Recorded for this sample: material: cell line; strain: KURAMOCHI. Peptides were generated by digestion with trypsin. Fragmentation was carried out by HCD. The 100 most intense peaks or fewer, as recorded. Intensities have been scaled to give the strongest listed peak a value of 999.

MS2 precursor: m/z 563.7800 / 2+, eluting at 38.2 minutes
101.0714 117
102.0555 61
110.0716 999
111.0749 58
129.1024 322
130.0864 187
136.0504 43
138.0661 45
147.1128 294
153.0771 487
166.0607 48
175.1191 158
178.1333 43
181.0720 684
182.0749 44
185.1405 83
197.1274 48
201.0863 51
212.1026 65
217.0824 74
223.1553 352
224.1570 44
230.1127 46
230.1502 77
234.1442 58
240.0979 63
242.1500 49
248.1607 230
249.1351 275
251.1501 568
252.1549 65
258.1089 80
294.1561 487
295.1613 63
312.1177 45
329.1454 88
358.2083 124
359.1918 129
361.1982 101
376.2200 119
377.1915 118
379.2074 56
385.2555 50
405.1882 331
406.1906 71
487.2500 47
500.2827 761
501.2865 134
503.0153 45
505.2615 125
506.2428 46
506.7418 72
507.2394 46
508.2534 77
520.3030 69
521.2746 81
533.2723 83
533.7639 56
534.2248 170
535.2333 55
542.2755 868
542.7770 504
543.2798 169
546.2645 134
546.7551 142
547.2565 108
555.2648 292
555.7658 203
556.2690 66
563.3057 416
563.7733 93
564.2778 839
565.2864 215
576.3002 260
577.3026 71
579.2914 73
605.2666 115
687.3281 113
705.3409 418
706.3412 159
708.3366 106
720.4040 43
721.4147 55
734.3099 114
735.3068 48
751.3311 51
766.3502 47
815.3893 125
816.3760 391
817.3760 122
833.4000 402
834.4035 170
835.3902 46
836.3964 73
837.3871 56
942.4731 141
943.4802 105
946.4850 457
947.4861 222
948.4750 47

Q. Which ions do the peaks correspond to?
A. 110.0716 (imm(H)); 181.0720 (b1); 153.0771 (a1); 294.1561 (b2); 946.4850 (y8); 705.3409 (y6); 833.4000 (y7); 816.3760 (y7-NH3); 405.1882 (b3-NH3); 129.1024 (y1-H2O); 147.1128 (y1); 555.2648 (precursor-NH3 2+); 576.3002 (y5); 248.1607 (y2); 947.4861 (y8 iso1); 555.7658 (precursor-NH3 2+ iso1); 130.0864 (y1-NH3); 834.4035 (y7 iso1); 706.3412 (y6 iso1); 359.1918 (y3-NH3); 505.2615 (y4); 815.3893 (y7-H2O); 358.2083 (y3-H2O); 817.3760 (y7-NH3 iso1); 376.2200 (y3); 101.0714 (imm(Q)); 605.2666 (b5-NH3); 734.3099 (b6-NH3); 687.3281 (y6-H2O); 329.1454 (internal QEA); 258.1089 (internal QE); 230.1502 (y2-H2O); 406.1906 (b3-NH3 iso1); 577.3026 (y5 iso1); 556.2690 (precursor-NH3 2+ iso2); 212.1026 (internal QT-H2O); 240.0979 (internal QE-H2O); 295.1613 (b2 iso1); 102.0555 (imm(E)); 111.0749 (imm(H) iso1); 201.0863 (internal EA); 751.3311 (b6); 242.1500 (internal LQ); 735.3068 (b6-NH3 iso1); 487.2500 (y4-H2O); 230.1127 (internal QT); 182.0749 (b1 iso1)

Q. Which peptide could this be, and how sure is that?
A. (carb)-HLQEAEQTK
Estimated confidence: 99%

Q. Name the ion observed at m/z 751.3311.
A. m/z 751.3311 is identified as b6, representing the first 6 residues (HLQEAE), charge 1+.

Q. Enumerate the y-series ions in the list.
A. y1, y2, y3, y4, y5, y6, y7 and y8.

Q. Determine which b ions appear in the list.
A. b1, b2 and b6.